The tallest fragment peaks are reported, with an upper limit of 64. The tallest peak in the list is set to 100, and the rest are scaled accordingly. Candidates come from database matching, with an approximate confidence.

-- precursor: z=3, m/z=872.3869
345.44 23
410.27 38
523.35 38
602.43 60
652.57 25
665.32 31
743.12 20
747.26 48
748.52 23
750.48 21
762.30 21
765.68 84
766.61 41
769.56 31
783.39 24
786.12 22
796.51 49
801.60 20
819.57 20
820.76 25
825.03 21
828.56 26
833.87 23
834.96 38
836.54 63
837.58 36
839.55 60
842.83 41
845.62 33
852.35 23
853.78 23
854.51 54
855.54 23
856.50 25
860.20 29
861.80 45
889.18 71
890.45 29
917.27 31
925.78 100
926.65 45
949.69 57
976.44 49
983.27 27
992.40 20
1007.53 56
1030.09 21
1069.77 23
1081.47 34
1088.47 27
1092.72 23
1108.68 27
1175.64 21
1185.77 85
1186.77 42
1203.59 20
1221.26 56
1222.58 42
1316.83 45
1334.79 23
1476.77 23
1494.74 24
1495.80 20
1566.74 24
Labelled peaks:
345.44 y3+
602.43 y5+
765.68 y6+
836.54 y7+
949.69 y8+
889.18 y15++
976.44 y16++
665.32 b6+
839.55 b7+
769.56 b13++
833.87 b14++
890.45 b15++
1007.53 b17++
1185.77 b20++
1221.26 b21++
748.52 y6-NH3+
819.57 y7-NH3+
825.03 b14-H2O++
917.27 b16-H2O++
766.61 y6+ isotope
837.58 y7+ isotope
First choice: EEFASTC(pam)PDDEEIELAYEQVAR
Chance of being right: 40%
Other contenders: none close
Observed mass: 2614.139 Da

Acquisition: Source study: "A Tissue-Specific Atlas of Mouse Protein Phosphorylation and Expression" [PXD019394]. The sample under study is from Mus musculus. Recorded for this sample: run type: fraction series; material: brain; extract: whole proteome, in-gel tryptic digest; fraction: 10. The enzyme used for digestion was trypsin. The instrument in this experiment was LTQ Orbitrap; ions were fragmented by CID. Expect fragment mass errors of up to 0.5 m/z.